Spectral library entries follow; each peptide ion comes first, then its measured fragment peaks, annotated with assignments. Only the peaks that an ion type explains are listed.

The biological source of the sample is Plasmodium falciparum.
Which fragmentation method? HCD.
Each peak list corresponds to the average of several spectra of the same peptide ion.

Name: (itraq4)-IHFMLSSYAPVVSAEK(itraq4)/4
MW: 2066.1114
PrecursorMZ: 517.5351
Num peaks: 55
102.056 5 imm. E
104.053 6 imm. M
110.072 12 imm. H
131.082 16 internal SA-CO
136.076 100 imm. Y
141.103 4 internal AP-CO
145.109 16 whole tag
159.077 11 internal SA
159.114 6 internal VS-CO
169.098 9 internal AP
169.134 37 internal PV-CO
173.093 3 internal AE-CO
187.109 7 internal VS
197.129 21 internal PV
201.088 3 internal AE
201.125 3 internal LS
223.109 6 internal SY-CO
230.199 2 a_1
251.105 4 internal SY
258.195 3 b_1
268.168 3 internal APV
271.666 10 b_3 2+
289.668 6 y_4 2+
291.216 83 y_1
296.199 3 internal PVV
337.187 17 b_4 2+
379.732 6 y_6-H2O 2+
393.729 25 b_5 2+
395.254 12 b_2
402.249 23 y_2-H2O
420.259 53 y_2
428.240 18 b_6-H2O 2+
437.248 15 b_6 2+
471.755 46 b_7-H2O 2+
480.761 18 b_7 2+
491.297 41 y_3
514.330 4 a_3
542.323 18 b_3
553.288 30 b_8-H2O 2+
560.319 7 y_4-H2O
562.292 13 b_8 2+
578.330 87 y_4
597.812 36 b_9 2+
645.375 3 a_4
646.333 8 b_10 2+
659.391 4 y_5-H2O
673.367 25 b_4
677.399 32 y_5
786.450 14 b_5
855.471 6 b_6-H2O
873.482 5 b_6
942.504 18 b_7-H2O
960.517 5 b_7
1105.566 8 b_8-H2O
1194.616 10 b_9
Probability correct: 0.99

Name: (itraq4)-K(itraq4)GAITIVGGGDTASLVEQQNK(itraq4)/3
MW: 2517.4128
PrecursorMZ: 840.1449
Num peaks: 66
129.066 5 internal GA
145.108 22 whole tag
172.072 5 internal GGG
173.092 5 internal TA
173.129 8 internal SL-CO
199.072 6 internal DT-H2O
201.124 13 internal SL
215.139 5 internal IT
217.082 9 internal DT
229.119 6 internal VE
230.078 8 internal GGD
240.098 9 internal EQ-H2O
256.093 6 internal GDT-H2O
258.109 4 internal EQ
273.186 15 b_3 2+
274.104 5 internal GDT
287.099 15 internal GGGD
291.215 56 y_1
329.728 19 b_4 2+
331.126 4 internal GGDT
371.247 65 b_5-H2O 2+
380.252 69 b_5 2+
386.168 11 internal EQQ
388.232 14 y_2-NH3
405.258 59 y_2
417.306 6 b_1
427.789 24 b_6-H2O 2+
436.794 73 b_6 2+
486.329 38 b_7 2+
514.840 22 b_8 2+
515.305 12 y_3-H2O
516.290 34 y_3-NH3
517.370 9 a_3
533.317 32 y_3
543.350 17 b_9 2+
545.366 31 b_3
571.862 14 b_10 2+
629.374 77 b_11 2+
630.455 12 a_4
643.365 14 y_4-H2O
644.349 40 y_4-NH3
658.453 43 b_4
661.376 40 y_4
670.893 52 b_12-H2O 2+
679.899 36 b_12 2+
706.412 20 b_13-H2O 2+
715.414 20 b_13 2+
741.489 69 b_5-H2O
749.927 65 b_14-H2O 2+
758.933 25 b_14 2+
759.501 42 b_5
772.408 22 y_5-H2O
773.397 17 y_5-NH3
790.419 100 y_5
806.470 21 b_15-H2O 2+
844.587 12 a_6
854.571 27 b_6-H2O
872.466 12 y_6-NH3
872.581 57 b_6
889.487 81 y_6
943.658 4 a_7
971.651 48 b_7
1002.572 28 y_7
1028.675 12 b_8
1089.603 44 y_8
1160.641 16 y_9
Probability correct: 0.99

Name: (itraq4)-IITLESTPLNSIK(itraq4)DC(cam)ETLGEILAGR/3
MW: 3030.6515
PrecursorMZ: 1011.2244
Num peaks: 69
145.109 69 whole tag
158.092 7 y_1-NH3
175.119 16 y_1
183.149 13 internal PL-CO
187.144 12 internal IT-CO
197.129 6 internal IT-H2O
199.181 4 internal IL-CO
202.082 4 internal NS
211.144 11 internal PL
215.114 4 y_2-NH3
215.139 16 internal IT
227.175 4 internal IL
228.135 5 internal LN
230.198 24 a_1
232.141 11 y_2
243.134 7 internal LE
258.193 53 b_1
286.152 4 y_3-NH3
303.178 16 y_3
310.212 6 internal ITL-H2O
325.187 12 internal PLN
328.223 5 internal ITL
343.283 4 a_2
344.182 5 internal TLE
371.278 29 b_2
388.232 4 internal K(itraq4)D
399.235 3 y_4-NH3
412.220 6 internal PLNS
416.262 21 y_4
444.330 5 a_3
454.315 100 b_3-H2O
457.266 4 internal ITLE
472.326 36 b_3
529.346 29 y_5
557.416 7 a_4
567.399 30 b_4-H2O
585.410 20 b_4
588.348 3 internal SIK(itraq4)D
658.390 6 y_6
686.456 5 a_5
714.453 42 b_5
783.474 12 b_6-H2O
797.502 6 internal PLNSIK(itraq4)
801.485 10 b_6
803.423 17 y_13 2+
828.495 12 y_8
859.966 6 y_14 2+
884.524 14 b_7-H2O
903.478 10 y_15 2+
929.543 18 y_9
951.991 3 y_16-NH3 2+
960.503 12 y_16 2+
1005.219 5 precursor-H2O 3+
1056.568 3 y_18-H2O 2+
1057.062 6 y_18-NH3 2+
1058.581 6 y_10
1065.572 35 y_18 2+
1107.586 3 y_19-NH3 2+
1116.097 5 y_19 2+
1159.616 10 y_20 2+
1201.600 5 y_11-NH3
1215.130 5 y_21-H2O 2+
1218.615 18 y_11
1224.134 13 y_21 2+
1280.677 9 y_22 2+
1331.201 9 y_23 2+
1333.641 13 y_12
1387.743 7 y_24 2+
1605.840 16 y_13
Probability correct: 0.99